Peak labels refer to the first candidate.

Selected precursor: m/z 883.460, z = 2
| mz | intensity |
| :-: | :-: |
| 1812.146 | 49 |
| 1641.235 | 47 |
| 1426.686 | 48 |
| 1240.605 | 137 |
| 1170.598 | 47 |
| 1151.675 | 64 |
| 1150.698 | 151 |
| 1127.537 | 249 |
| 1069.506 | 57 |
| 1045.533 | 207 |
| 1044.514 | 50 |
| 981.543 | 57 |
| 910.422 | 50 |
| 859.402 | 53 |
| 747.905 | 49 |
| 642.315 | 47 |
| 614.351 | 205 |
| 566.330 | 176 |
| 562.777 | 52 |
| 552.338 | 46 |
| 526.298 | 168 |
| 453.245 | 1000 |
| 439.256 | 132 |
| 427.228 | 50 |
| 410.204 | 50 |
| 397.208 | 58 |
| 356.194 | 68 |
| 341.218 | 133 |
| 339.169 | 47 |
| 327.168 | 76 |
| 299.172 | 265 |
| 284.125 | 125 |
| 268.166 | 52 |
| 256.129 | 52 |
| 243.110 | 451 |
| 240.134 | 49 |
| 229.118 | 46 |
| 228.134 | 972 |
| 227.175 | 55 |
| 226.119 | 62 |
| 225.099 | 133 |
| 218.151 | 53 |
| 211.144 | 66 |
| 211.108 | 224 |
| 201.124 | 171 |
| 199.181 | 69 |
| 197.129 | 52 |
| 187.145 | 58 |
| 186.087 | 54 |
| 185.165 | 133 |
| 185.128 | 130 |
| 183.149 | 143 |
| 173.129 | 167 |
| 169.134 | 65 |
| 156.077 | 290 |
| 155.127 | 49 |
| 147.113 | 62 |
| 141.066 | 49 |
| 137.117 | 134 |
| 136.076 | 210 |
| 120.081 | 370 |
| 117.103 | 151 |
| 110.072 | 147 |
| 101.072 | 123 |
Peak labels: Q immonium 101.072, H immonium 110.072, y1 156.077, internal IS-CO 173.129, internal LP-CO 183.149, internal AI 185.128, internal NA 186.087, internal IS 201.124, b2-NH3 211.108, internal LP 211.144, y2-H2O 225.099, b2 228.134, y2 243.110, internal INA 299.172, b3 341.218, y3 356.194, internal QINA 427.228, y4 453.245, b5 526.298, y5 566.330, y9 1127.537, y10 1240.605
First choice: VQINAIC[Carbamidomethyl]SQWLPISH
ID confidence: 0.99
Modified residues: carbamidomethylation on C7; Chemical formula: C79H124N22O22S; Monoisotopic mass: 1764.8981 Da; Protein match: Elongation factor-like GTPase 1 (EFL1, Q7Z2Z2); Location: 339-353; Species: Homo sapiens; Observed mass: 1764.905 Da

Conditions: Organism: Homo sapiens. Conditions of this sample: material: formalin-fixed paraffin-embedded tumor tissue; clinical group: diffuse large B-cell lymphoma; mixed: patient tumor and super-SILAC cell line standard; extract: tryptic peptides, strong anion exchange fractionation. For these spectra the fragmentation method was HCD.